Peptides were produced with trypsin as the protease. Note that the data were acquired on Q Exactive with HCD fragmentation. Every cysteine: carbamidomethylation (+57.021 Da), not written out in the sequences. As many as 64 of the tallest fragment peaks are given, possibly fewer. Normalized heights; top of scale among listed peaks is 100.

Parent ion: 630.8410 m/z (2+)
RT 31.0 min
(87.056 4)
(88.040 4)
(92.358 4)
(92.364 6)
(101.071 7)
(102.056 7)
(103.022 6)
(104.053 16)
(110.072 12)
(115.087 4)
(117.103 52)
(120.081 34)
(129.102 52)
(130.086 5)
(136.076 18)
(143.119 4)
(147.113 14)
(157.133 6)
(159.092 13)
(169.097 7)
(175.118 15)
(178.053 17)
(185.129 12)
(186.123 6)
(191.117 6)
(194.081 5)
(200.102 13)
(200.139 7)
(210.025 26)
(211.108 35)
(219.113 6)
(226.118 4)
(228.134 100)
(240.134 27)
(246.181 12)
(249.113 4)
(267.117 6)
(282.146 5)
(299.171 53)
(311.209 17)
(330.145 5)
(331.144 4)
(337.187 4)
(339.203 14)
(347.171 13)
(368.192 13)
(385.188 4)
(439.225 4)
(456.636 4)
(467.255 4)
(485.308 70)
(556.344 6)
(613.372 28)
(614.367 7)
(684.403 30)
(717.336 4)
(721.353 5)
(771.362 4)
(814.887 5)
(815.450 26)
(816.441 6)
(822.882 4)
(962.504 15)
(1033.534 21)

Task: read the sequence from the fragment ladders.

Precursor: m/z 630.8410; charge: 2+; neutral mass: 1259.667 Da.

Reading from the C-terminal end, the y series starts at water plus a proton (19.018):
y1 147.113: +128.095 = K
y2 246.181: +99.068 = V
y? 485.308: +239.127 = a gap, not read here
y? 556.344: +71.036 = A
y? 613.372: +57.028 = G
y? 684.403: +71.031 = A
y? 815.450: +131.047 = M
y? 962.504: +147.054 = F
Delta (MH+ - last y): 298.17 = a gap, not read here

Series: b; read from: N-terminus; start: a proton (1.007):
b2 228.134: +227.127 = a gap that may be A + R, or L/I + N, or Q + V (this step gives no order)
b3 299.171: +71.037 = A

What the steps support is <gap 227.127>AFMAGA<gap 239.127>VK; they leave the rest open.

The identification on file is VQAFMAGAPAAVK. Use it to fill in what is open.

227.127: VQ, 227.127 by calculation
239.127: PAA, 239.127 by calculation
The peptide's calculated mass is 1259.670 Da.

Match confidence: high
Fragment matches:
m/z 101.071: imm(Q)
m/z 104.053: imm(M)
m/z 120.081: imm(F)
m/z 129.102: y1-H2O
m/z 130.086: y1-NH3
m/z 147.113: y1
m/z 169.097: AP internal
m/z 191.117: AF-CO internal
m/z 200.102: QA internal
m/z 200.139: a2
m/z 211.108: b2-NH3
m/z 219.113: AF internal
m/z 226.118: GAP internal
m/z 228.134: b2
m/z 240.134: APA internal
m/z 246.181: y2
m/z 282.146: b3-NH3
m/z 299.171: b3
m/z 331.144: MAGA internal
m/z 339.203: PAAV internal
m/z 347.171: QAF internal
m/z 485.308: y5
m/z 556.344: y6
m/z 613.372: y7
m/z 684.403: y8
m/z 815.450: y9
m/z 962.504: y10